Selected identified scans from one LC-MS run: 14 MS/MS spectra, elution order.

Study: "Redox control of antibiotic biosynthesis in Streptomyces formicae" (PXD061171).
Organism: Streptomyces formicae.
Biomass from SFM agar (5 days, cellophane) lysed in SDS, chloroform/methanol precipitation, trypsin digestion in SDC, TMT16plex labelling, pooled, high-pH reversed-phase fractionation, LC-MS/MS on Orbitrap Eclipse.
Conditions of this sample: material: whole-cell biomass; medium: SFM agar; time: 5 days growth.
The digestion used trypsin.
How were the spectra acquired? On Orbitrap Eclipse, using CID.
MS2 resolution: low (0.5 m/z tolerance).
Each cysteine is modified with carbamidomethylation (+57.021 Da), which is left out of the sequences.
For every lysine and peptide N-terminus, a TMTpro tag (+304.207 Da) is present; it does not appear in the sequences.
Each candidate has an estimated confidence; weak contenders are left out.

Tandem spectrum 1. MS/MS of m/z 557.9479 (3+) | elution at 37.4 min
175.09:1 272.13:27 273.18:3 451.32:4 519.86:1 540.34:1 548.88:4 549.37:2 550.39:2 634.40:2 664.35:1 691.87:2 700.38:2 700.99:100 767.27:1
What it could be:
1. DTIPHSADSGDPR (90%)
Mods: only the fixed ones
Theoretical neutral mass: 1670.8185 Da
Error: +2.0 ppm
Matched intensity: 86%
Species: Streptomyces formicae
Observed mass: 1670.822 Da
Order taken from the database: D1-I3, P4-D11, P12-R13
Interpreted peaks:
mz,ion
272.13,y2+
634.40,b3+
691.87,b11-H2O++
700.99,b11++

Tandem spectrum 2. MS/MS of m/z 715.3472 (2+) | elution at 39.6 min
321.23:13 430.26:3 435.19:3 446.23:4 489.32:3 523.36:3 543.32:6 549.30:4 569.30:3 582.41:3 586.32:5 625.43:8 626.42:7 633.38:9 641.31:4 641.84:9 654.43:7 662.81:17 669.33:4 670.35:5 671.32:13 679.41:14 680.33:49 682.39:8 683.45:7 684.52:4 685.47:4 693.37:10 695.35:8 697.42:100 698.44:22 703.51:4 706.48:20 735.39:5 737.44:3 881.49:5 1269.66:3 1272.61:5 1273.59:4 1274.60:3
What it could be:
1. EDADTAANYR (90%)
Mods: only the fixed ones
Theoretical neutral mass: 1428.6806 Da
Error: -0.5 ppm
Matched intensity: 15%
Species: Streptomyces formicae
Observed mass: 1428.680 Da
Order taken from the database: E1-D2, A3-D4, T5-A6, A7-R10
Interpreted peaks:
mz,ion
321.23,y2-NH3+
435.19,y3-NH3+
523.36,y4+
549.30,b2+
695.35,y6+
706.48,precursor-H2O++
735.39,b4+
881.49,y8+

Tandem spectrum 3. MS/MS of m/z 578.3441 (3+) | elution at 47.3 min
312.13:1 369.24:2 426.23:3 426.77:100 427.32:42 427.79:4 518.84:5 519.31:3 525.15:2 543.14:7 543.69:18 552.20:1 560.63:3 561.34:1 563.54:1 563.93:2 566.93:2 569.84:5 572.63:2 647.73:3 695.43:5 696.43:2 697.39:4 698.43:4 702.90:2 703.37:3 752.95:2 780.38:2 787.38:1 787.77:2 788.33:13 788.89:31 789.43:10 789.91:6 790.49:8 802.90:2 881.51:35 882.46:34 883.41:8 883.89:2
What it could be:
1. KDPSPGTLPGR (99%)
Mods: only the fixed ones
Theoretical neutral mass: 1732.0129 Da
Error: -1.4 ppm
Matched intensity: 40%
Species: Streptomyces formicae
Observed mass: 1732.010 Da
Order taken from the database: K1-D2, P3-S4, P5-G6, T7-L8, P9-R11
Interpreted peaks:
mz,ion
426.77,b2++
518.84,b4++
543.14,y5+
697.39,y7+
702.90,b8++
881.51,y9+

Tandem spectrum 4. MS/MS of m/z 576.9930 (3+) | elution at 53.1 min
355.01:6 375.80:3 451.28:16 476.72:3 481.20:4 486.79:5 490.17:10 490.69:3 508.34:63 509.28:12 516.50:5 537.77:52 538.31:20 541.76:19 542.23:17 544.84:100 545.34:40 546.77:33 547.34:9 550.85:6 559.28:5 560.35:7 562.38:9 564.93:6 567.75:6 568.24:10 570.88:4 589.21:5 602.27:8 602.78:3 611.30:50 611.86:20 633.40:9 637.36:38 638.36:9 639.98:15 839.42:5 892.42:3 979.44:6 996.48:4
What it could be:
1. GTVASGDSLEGK (99%)
Mods: only the fixed ones
Theoretical neutral mass: 1727.9551 Da
Error: +1.2 ppm
Matched intensity: 53%
Species: Streptomyces formicae
Observed mass: 1727.957 Da
Order taken from the database: G1-V3, S5-G6
Interpreted peaks:
mz,ion
375.80,y4++
451.28,y1+
476.72,y6++
481.20,b8-H2O++
490.17,b8++
508.34,y2+
509.28,y2+ iso1
537.77,b9-H2O++
546.77,b9++
562.38,b3+
602.27,b10-H2O++
611.30,b10++
633.40,b4+
637.36,y3+
638.36,y3+ iso1
639.98,b11++
892.42,b7+
979.44,b8+

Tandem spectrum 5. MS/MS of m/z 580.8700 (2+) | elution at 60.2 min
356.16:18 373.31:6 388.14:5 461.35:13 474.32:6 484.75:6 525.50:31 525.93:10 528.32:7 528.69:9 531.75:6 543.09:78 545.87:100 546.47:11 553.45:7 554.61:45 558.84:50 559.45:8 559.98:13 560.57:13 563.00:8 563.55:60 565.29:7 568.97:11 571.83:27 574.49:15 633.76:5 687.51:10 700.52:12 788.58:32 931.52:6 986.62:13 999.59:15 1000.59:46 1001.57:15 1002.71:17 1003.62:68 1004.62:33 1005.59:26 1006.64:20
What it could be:
1. GVILTPTR (90%)
Mods: only the fixed ones
Theoretical neutral mass: 1159.7249 Da
Error: +0.4 ppm
Matched intensity: 18%
Species: Streptomyces formicae
Observed mass: 1159.725 Da
Order taken from the database: G1-V2, P6-T7
Interpreted peaks:
mz,ion
356.16,y3-NH3+
373.31,y3+
461.35,b2+
474.32,y4+
546.47,a3+
571.83,precursor-H2O++
574.49,b3+
687.51,b4+
700.52,y6+
788.58,b5+
986.62,b7+

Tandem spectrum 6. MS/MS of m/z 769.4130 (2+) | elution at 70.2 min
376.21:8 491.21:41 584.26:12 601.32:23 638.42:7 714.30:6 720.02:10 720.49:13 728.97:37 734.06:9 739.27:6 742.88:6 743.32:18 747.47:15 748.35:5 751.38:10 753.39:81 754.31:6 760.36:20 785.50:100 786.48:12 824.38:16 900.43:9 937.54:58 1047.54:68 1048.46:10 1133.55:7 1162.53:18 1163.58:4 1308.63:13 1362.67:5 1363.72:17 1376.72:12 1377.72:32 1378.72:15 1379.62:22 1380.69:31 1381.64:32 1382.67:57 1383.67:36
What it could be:
1. ADFDALPVTER (99%)
Mods: only the fixed ones
Theoretical neutral mass: 1536.8109 Da
Error: +0.4 ppm
Matched intensity: 58%
Species: Streptomyces formicae
Observed mass: 1536.811 Da
Order taken from the database: P7-V8, T9-E10
Interpreted peaks:
mz,ion
376.21,b1+
491.21,b2+
584.26,y5-NH3+
601.32,y5+
638.42,b3+
714.30,y6+
753.39,b4+
754.31,b4+ iso1
760.36,precursor-H2O++
785.50,y7+
786.48,y7+ iso1
824.38,b5+
900.43,y8+
937.54,b6+
1047.54,y9+
1048.46,y9+ iso1
1133.55,b8+
1162.53,y10+
1163.58,y10+ iso1
1363.72,b10+

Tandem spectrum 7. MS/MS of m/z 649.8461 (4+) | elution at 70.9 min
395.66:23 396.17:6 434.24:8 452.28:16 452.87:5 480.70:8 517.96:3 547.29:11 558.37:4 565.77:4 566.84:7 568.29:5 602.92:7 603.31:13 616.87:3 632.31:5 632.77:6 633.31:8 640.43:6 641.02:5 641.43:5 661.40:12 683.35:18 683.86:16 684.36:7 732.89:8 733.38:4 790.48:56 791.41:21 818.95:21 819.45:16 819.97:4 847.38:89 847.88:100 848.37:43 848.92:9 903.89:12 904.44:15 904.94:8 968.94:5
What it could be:
1. EINELGGDVTETADGLHIRPR (99%)
Mods: only the fixed ones
Theoretical neutral mass: 2595.3577 Da
Error: -0.9 ppm
Matched intensity: 47%
Species: Streptomyces formicae
Observed mass: 2595.355 Da
Order taken from the database: G7-D8, A13-R21
Interpreted peaks:
mz,ion
434.24,b1+
452.28,b5++
517.96,y9++
547.29,b2+
568.29,y10++
603.31,y17+++
632.77,y11++
661.40,b3+
683.35,y12++
732.89,y13++
790.48,b4+ or y14++
818.95,y15++
847.88,y16++
904.44,y17++

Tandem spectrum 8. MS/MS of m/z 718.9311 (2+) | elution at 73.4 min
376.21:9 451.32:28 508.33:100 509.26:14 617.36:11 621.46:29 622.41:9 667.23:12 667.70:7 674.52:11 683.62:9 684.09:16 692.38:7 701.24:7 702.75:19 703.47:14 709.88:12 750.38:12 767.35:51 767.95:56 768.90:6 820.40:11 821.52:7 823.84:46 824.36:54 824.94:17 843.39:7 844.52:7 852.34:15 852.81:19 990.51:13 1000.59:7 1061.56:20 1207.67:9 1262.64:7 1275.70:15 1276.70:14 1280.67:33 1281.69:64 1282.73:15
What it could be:
1. AAGLGLGGVYVR (90%)
Mods: only the fixed ones
Theoretical neutral mass: 1435.8472 Da
Error: +0.3 ppm
Matched intensity: 13%
Species: Streptomyces formicae
Observed mass: 1435.848 Da
Order taken from the database: G3-L4, L6-V9, Y10-V11
Interpreted peaks:
mz,ion
376.21,b1+
617.36,b4+
674.52,b5+
709.88,precursor-H2O++
820.40,y8+
821.52,y8+ iso1
990.51,y10+
1000.59,b9+
1061.56,y11+
1262.64,b11+

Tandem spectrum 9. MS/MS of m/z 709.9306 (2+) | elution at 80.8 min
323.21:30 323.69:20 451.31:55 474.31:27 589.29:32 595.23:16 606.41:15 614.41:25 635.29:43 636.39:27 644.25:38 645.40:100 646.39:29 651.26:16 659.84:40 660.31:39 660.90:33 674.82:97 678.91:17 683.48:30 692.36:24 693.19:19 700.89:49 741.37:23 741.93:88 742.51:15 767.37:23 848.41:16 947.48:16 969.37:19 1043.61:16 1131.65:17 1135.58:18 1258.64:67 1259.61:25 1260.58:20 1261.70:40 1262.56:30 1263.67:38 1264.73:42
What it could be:
1. ATEELVLAIR (90%)
Mods: only the fixed ones
Theoretical neutral mass: 1417.8465 Da
Error: +0.1 ppm
Matched intensity: 10%
Species: Streptomyces formicae
Observed mass: 1417.847 Da
Order taken from the database: T2-E3, E4-L5, L7-A8, I9-R10
Interpreted peaks:
mz,ion
606.41,b3+
700.89,precursor-H2O++
848.41,b5+
947.48,b6+
1043.61,y9+
1131.65,b8+

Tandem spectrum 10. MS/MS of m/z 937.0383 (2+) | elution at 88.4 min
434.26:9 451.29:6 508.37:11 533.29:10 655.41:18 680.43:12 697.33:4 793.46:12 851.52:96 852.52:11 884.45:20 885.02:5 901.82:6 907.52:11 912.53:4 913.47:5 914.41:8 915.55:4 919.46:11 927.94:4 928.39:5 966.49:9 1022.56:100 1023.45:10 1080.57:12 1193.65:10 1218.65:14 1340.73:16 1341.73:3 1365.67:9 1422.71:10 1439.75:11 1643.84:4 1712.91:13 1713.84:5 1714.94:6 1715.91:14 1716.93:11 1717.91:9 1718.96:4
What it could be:
1. EVFLNDPVFGK (99%)
Mods: only the fixed ones
Theoretical neutral mass: 1872.0642 Da
Error: -1.2 ppm
Matched intensity: 75%
Species: Streptomyces formicae
Observed mass: 1872.062 Da
Order taken from the database: P7-V8
Interpreted peaks:
mz,ion
434.26,b1+
451.29,y1+
508.37,y2+
533.29,b2+
655.41,y3+
680.43,b3+
793.46,b4+
851.52,y5+
852.52,y5+ iso1
907.52,b5+
927.94,precursor-H2O++
966.49,y6+
1022.56,b6+
1023.45,b6+ iso1
1080.57,y7+
1193.65,y8+
1218.65,b8+
1340.73,y9+
1341.73,y9+ iso1
1365.67,b9+
1422.71,b10+
1439.75,y10+

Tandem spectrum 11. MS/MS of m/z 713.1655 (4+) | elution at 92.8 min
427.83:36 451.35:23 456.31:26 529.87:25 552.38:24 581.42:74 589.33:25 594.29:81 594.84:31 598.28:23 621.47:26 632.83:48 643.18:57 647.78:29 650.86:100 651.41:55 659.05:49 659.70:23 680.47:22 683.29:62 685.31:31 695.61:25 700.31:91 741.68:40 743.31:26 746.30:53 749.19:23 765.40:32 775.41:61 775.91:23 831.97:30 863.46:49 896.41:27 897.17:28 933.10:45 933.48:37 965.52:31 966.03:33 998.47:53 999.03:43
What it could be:
1. ELVAHGFELLATSGTAEVLKR (90%)
Mods: only the fixed ones
Theoretical neutral mass: 2848.6308 Da
Error: +0.7 ppm
Matched intensity: 35%
Species: Streptomyces formicae
Observed mass: 2848.633 Da
Order taken from the database: E1-H5, G6-F7, L10-A11, T12-R21
Interpreted peaks:
mz,ion
427.83,b5++
456.31,b6++ or y10+++
529.87,b7++
589.33,y2-H2O+ or y8++
594.29,b8++
598.28,y14+++
650.86,b9++
683.29,y10++
743.31,b11++
775.41,y12++
831.97,y13++
896.41,y14++
998.47,y16++

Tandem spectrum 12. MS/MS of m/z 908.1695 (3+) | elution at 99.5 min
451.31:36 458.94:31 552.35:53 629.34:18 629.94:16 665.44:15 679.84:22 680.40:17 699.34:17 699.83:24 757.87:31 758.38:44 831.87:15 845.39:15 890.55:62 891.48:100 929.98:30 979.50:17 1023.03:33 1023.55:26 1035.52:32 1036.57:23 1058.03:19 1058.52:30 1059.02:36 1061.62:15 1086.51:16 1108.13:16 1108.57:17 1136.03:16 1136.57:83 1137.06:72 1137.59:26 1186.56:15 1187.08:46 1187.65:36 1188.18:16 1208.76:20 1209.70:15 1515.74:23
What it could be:
1. APNGYDLPDPAVFGPLELTK (90%)
Mods: only the fixed ones
Theoretical neutral mass: 2721.4875 Da
Error: -0.3 ppm
Matched intensity: 32%
Species: Streptomyces formicae
Observed mass: 2721.487 Da
Order taken from the database: A1-L7, P8-V12, G14-E17
Interpreted peaks:
mz,ion
451.31,y1+
552.35,y2+
665.44,y3+
699.34,b11-H2O++
758.38,b12++
831.87,b13++
1035.52,b7+
1036.57,b7+ iso1
1061.62,y7+
1086.51,b18++
1136.57,b19++
1208.76,y8+
1209.70,y8+ iso1

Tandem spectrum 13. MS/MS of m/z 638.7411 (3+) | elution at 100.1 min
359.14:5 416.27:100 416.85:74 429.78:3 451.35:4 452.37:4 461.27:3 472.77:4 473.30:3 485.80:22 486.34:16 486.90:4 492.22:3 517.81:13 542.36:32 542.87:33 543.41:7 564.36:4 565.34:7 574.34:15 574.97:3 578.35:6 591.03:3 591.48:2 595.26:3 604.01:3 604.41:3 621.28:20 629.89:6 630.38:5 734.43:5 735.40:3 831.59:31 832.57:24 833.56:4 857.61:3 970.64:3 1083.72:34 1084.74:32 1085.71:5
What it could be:
1. AVSVPVLLPPWK (90%)
Mods: only the fixed ones
Theoretical neutral mass: 1913.1999 Da
Error: +0.8 ppm
Matched intensity: 44%
Species: Streptomyces formicae
Observed mass: 1913.201 Da
Order taken from the database: A1-V6, P10-W11
Interpreted peaks:
mz,ion
416.27,y4++
451.35,y1+
472.77,y5++
485.80,b7++
542.36,b8++
591.03,b9++
734.43,y3+
831.59,y4+
857.61,b6+
970.64,b7+
1083.72,b8+

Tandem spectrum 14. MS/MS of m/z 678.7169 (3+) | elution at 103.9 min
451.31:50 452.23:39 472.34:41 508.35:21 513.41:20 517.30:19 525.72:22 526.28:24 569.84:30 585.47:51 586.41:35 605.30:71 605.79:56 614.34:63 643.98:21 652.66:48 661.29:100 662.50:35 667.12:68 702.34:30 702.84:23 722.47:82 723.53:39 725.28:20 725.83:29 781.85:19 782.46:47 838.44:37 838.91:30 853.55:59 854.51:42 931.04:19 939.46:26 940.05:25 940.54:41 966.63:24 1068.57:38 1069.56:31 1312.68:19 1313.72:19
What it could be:
1. IFEGSTEIMHLLIAR (99%)
Mods: only the fixed ones
Theoretical neutral mass: 2033.1304 Da
Error: -0.8 ppm
Matched intensity: 34%
Observed mass: 2033.129 Da
Order taken from the database: I1-T6, I13-R15
Interpreted peaks:
mz,ion
472.34,y4+
525.72,b7-H2O++
585.47,y5+
722.47,y6+
723.53,y6+ iso1
725.83,b10++
781.85,b11++
838.91,b12++
853.55,y7+
939.46,b6+
966.63,y8+
1068.57,b7+
1069.56,b7+ iso1
1312.68,b9+